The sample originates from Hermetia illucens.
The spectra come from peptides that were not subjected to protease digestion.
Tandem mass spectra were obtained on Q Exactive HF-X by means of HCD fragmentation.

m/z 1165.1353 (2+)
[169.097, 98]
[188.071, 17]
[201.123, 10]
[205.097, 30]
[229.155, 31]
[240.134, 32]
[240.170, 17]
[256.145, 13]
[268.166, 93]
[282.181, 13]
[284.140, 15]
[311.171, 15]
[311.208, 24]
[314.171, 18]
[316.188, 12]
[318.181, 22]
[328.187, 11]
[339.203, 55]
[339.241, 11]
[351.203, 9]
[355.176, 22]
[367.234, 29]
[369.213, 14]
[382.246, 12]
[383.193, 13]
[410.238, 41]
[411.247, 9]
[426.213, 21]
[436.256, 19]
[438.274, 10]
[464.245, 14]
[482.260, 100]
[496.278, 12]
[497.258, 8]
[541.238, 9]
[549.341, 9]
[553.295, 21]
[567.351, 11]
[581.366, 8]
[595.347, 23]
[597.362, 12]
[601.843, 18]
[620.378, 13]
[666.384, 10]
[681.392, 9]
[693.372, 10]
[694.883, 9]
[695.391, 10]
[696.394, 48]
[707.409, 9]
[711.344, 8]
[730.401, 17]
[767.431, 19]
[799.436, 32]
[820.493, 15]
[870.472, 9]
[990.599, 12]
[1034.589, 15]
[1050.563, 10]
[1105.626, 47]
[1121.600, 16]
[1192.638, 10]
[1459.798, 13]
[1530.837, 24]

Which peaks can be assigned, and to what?
205.097: y1, 318.181: y2, 799.436: y7, 870.472: y8, 169.097: b2, 240.134: b3, 339.203: b4, 410.238: b5, 620.378: b7, 707.409: b8, 820.493: b9, 990.599: b11, 1105.626: b12, 1459.798: b15, 1530.837: b16, 311.208: a4, 382.246: a5, 268.166: int(PAV), 282.181: int(APL), 311.171: int(AAPA), 314.171: int(VVD), 328.187: int(VDL), 355.176: int(PWA), 367.234: int(PAVV), 369.213: int(APLS), 383.193: int(GLDP), 426.213: int(PWAA), 436.256: int(PAVAP), 482.260: int(PAVVD), 549.341: int(PAVAPL), 581.366: int(PLSLGL), 595.347: int(PAVVDL)

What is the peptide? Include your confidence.
APAVAPLSLGLDPWAAPAVVDLW
Assignment confidence: near certain

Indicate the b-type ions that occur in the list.
b2, b3, b4, b5, b7, b8, b9, b11, b12, b15 and b16.

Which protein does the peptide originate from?
Uncharacterized protein (HERILL_LOCUS3995, A0A7R8UHV9), residues 65 to 87; the same sequence is also encoded elsewhere (other genes: 1).

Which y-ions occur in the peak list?
y1, y2, y7 and y8.